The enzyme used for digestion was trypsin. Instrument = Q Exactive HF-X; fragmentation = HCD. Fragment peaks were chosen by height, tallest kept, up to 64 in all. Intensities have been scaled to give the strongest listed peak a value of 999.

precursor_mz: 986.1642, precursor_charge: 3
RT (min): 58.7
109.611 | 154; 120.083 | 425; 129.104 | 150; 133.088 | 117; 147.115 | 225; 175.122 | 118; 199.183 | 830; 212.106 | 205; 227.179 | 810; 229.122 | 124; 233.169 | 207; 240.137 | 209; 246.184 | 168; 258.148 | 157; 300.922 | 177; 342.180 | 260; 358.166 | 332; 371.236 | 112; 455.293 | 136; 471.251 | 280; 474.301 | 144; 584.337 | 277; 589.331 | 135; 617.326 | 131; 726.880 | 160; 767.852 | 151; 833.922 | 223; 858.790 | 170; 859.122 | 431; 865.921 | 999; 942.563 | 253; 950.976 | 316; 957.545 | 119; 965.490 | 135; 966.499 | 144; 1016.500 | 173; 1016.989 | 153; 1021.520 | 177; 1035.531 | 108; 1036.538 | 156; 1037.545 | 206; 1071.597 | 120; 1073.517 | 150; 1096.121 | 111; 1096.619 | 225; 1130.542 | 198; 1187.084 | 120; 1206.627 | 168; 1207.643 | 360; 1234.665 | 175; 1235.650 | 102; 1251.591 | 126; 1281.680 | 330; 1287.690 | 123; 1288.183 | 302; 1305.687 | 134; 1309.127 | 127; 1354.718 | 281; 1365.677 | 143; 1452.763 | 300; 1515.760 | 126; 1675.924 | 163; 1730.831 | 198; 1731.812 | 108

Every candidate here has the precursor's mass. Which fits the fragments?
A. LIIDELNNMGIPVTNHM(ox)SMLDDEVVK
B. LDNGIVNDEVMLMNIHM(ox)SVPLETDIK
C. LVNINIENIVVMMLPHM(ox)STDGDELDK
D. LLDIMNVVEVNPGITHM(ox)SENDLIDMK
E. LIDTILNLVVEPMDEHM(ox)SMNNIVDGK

The peptide is LIIDELNNMGIPVTNHM(ox)SMLDDEVVK (A). Ion matches (b and y): 15 for A, 2 for B, 1 for C, 4 for D and 2 for E.

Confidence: 90%
Other possibilities: LIIDELNNMGIPVTNHMSM(ox)LDDEVVK, probability 5%
Assigned peaks (first sequence): y15++ 865.921; a2 199.183; b2 227.179; int(IDE) 358.166; y17++ 950.976; int(IIDE) 471.251; b5 584.337; int(LNN) 342.180; y1 147.115; y15-CH4SO++ 833.922; y15 1730.831; y20++ 1130.542; y18++ 1016.500; y2 246.184; y13++ 767.852; y19++ 1073.517; y1-H2O 129.104; y4 474.301; b4 455.293; y5 589.331; y23++ 1309.127; y21++ 1187.084